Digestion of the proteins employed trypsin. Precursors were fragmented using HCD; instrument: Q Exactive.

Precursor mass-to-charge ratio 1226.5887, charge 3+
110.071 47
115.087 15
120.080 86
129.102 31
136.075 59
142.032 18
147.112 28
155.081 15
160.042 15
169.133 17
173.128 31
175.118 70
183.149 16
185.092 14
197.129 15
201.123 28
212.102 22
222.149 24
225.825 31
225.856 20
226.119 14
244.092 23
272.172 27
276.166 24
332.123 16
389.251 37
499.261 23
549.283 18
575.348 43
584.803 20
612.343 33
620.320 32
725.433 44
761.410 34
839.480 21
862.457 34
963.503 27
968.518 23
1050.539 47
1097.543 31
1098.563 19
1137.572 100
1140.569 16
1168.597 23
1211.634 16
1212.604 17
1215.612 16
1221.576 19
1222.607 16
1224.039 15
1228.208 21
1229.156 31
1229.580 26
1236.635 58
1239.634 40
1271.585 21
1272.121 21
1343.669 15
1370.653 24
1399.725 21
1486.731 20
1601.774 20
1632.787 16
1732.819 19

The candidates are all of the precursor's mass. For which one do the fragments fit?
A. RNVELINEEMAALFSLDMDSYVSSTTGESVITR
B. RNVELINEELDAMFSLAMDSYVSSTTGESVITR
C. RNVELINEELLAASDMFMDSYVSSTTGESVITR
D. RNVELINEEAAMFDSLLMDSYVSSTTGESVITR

The answer is RNVELINEEAAMFDSLLMDSYVSSTTGESVITR, option D.

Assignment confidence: high, 99%
Identified fragments:
120.08  Imm-F
136.08  Imm-Y
173.13  int SL-CO
175.12  y(1)
201.12  int SL
244.09  int NE
276.17  y(2)
389.25  y(3)
499.26  b(4)
549.28  b(9)++
575.35  y(5)
584.80  b(10)++
612.34  b(5)
620.32  b(11)++
725.43  b(6)
761.41  y(7)
839.48  b(7)
862.46  y(8)
963.50  y(9)
968.52  b(8)
1050.54  y(10)
1097.54  b(9)
1137.57  y(11)
1168.60  b(10)
1211.63  a(11)
1221.58  b(21)++
1222.61  b(11)-NH3
1236.64  y(12)
1239.63  b(11)
1370.65  b(12)
1399.73  y(13)
1486.73  y(14)
1601.77  y(15)
1632.79  b(14)
1732.82  y(16)